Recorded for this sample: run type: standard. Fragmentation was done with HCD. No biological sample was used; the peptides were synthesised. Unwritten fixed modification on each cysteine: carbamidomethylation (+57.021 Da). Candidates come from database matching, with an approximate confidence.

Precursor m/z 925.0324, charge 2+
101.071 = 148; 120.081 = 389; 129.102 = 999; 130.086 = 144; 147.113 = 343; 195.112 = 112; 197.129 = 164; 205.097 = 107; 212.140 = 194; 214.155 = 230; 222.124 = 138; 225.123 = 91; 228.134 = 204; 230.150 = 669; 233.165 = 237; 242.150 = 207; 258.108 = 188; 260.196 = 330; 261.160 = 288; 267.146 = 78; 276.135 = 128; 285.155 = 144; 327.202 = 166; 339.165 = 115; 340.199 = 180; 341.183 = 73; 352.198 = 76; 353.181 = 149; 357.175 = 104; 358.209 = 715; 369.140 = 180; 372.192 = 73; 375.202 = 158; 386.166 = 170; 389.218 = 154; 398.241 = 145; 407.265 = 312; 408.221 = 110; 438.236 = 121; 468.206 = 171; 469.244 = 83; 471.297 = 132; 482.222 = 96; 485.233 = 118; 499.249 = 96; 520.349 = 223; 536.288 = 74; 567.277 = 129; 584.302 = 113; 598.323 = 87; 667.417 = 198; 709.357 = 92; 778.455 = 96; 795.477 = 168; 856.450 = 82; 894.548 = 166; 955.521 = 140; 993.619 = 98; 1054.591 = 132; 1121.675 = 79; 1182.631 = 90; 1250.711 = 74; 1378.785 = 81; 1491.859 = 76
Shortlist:
#1 TKQIQEQVVQFLFIK (99%)
Mods: none; Chemical formula: C87H141N21O23; Calculated mass: 1848.0509 Da; Mass error: -0.4 ppm; Explained intensity: 78%; Precursor neutral mass: 1848.050 Da
Fragment assignments:
101.071	imm Q
120.081	imm F
129.102	y1-18
130.086	y1-17
147.113	y1
212.140	b2-18
214.155	internal QI-28
228.134	internal QV
230.150	b2
233.165	internal FL-28
242.150	internal QI
258.108	internal QE
260.196	y2
261.160	internal FL
276.135	internal QF
327.202	internal QVV
339.165	internal EQV-18
340.199	b3-18
341.183	b3-17
357.175	internal EQV
358.209	b3
375.202	internal VQF
386.166	internal QEQ
389.218	internal QFL
407.265	y3
471.297	b4
485.233	internal QEQV
499.249	internal QIQE
520.349	y4
536.288	internal QFLF
667.417	y5
778.455	y6-17
795.477	y6
856.450	b7
894.548	y7
955.521	b8
993.619	y8
1054.591	b9
1121.675	y9
1250.711	y10
1378.785	y11
1491.859	y12